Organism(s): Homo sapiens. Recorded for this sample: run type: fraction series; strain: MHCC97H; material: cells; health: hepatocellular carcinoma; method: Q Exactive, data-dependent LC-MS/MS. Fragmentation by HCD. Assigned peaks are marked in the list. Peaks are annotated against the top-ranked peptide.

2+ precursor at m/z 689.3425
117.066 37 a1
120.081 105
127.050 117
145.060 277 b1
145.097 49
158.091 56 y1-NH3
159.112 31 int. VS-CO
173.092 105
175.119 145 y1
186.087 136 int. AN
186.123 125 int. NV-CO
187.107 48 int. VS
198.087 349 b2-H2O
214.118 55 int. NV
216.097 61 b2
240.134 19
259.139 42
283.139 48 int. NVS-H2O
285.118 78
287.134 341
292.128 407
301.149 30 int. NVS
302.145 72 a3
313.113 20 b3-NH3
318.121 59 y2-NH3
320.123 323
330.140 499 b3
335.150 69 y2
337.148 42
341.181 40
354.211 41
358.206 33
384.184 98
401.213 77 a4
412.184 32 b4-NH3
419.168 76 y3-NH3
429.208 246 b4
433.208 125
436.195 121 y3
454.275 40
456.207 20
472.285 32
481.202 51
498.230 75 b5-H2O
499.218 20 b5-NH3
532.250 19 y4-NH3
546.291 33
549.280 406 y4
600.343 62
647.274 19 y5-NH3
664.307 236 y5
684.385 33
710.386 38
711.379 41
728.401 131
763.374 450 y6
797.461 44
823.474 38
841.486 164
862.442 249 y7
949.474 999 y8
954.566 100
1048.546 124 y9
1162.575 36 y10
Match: (carb)-TANVSVVDLTC(cam)R
Confidence in the match: 0.99
Modified residues: carbamylation on the N-terminus and carbamidomethylation on C11
Molecular formula: C55H96N18O21S
Mass error: -1.0 ppm
Explained intensity: 65%
Cleavages seen: 11 of 11
Protein match: Glyceraldehyde-3-phosphate dehydrogenase (GAPDH, P04406)
Observed mass: 1376.670 Da
Order taken from the database: none